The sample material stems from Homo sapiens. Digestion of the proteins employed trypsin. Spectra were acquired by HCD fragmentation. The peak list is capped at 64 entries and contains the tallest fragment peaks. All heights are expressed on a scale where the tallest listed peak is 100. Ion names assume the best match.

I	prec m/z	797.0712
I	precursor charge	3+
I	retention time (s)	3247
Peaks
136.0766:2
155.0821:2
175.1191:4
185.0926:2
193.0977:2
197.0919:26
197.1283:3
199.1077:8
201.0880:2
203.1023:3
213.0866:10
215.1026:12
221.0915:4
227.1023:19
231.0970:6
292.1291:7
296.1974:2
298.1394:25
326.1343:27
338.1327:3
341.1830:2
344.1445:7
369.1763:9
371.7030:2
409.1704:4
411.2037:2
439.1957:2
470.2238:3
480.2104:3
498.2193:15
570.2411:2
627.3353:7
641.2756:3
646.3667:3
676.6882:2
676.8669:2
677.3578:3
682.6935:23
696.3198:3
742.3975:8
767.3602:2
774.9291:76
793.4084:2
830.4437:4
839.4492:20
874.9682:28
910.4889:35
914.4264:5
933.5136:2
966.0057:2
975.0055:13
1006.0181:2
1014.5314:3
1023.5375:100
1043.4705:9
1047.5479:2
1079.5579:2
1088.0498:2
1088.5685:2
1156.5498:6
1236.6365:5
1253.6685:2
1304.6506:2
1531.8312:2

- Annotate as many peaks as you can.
  175.1191 is y1, 742.3975 is y5, 371.7030 is y5++, 1253.6685 is y10, 627.3353 is y10++, 676.8669 is y11++, 774.9291 is y13++, 839.4492 is y14++, 874.9682 is y15++, 910.4889 is y16++, 975.0055 is y17++, 1023.5375 is y18++, 682.6935 is y18+++, 1088.0498 is y19++, 215.1026 is b2, 344.1445 is b3, 570.2411 is b5, 641.2756 is b6, 1236.6365 is y10-NH3, 1531.8312 is y13-NH3, 830.4437 is y14-H2O++, 966.0057 is y17-H2O++, 1014.5314 is y18-H2O++, 197.0919 is b2-H2O, 326.1343 is b3-H2O, 185.0926 is int(PS), 197.1283 is int(PV), 199.1077 is int(EP-CO), 201.0880 is int(EA), 203.1023 is int(TE-CO), 213.0866 is int(TE-H2O), 227.1023 is int(EP), 231.0970 is int(TE), 296.1974 is int(PVV), 298.1394 is int(PEA), 369.1763 is int(PEAA), 498.2193 is int(PEAAE), 136.0766 is Y immonium

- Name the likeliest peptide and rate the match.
  (+42.01)-ATEPEAAEPVVPSLVDRYFTR
ID confidence: 0.99